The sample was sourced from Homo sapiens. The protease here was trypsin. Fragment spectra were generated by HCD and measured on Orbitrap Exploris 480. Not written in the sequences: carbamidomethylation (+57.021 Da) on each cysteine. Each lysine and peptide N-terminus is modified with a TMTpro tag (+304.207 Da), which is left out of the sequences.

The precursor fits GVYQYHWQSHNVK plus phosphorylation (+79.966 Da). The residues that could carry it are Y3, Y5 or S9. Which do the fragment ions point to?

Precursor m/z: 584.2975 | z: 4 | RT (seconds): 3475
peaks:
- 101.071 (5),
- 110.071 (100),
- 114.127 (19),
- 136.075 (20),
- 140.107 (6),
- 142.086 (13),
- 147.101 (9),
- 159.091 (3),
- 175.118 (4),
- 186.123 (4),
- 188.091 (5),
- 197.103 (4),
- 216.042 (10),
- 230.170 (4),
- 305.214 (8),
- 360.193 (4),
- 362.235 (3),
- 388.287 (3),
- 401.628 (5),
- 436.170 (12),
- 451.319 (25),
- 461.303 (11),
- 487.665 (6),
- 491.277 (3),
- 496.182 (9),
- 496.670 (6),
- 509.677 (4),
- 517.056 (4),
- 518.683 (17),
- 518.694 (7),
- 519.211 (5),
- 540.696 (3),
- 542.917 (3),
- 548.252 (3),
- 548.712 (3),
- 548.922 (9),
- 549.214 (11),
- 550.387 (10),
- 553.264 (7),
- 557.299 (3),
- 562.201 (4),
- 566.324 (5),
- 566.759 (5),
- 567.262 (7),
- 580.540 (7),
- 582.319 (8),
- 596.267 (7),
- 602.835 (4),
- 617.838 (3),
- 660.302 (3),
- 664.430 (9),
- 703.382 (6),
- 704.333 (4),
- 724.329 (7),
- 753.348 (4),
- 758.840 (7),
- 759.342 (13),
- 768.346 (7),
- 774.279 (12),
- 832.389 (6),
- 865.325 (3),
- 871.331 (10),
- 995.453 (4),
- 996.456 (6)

The modification is placed on Y3, which gives GVY[Phospho]QYHWQSHNVK. Ion(s) b3 at 704.333 and b4 at 832.389: match for Y3, no match for Y5. The observation of b6^2 at 566.759, b3 at 704.333 and b4 at 832.389 is consistent with Y3 and inconsistent with S9.

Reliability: 99%
Assignments:
Imm-Q 101.07
Imm-H 110.07
Imm-Y 136.08
Imm-W 159.09
Imm-Y(ph) 216.04
cleaved tag 305.21
b1 362.24
y1 451.32
b2 461.30
y2 550.39
b6^2 566.76
y3 664.43
b3 704.33
b4 832.39
b5 995.45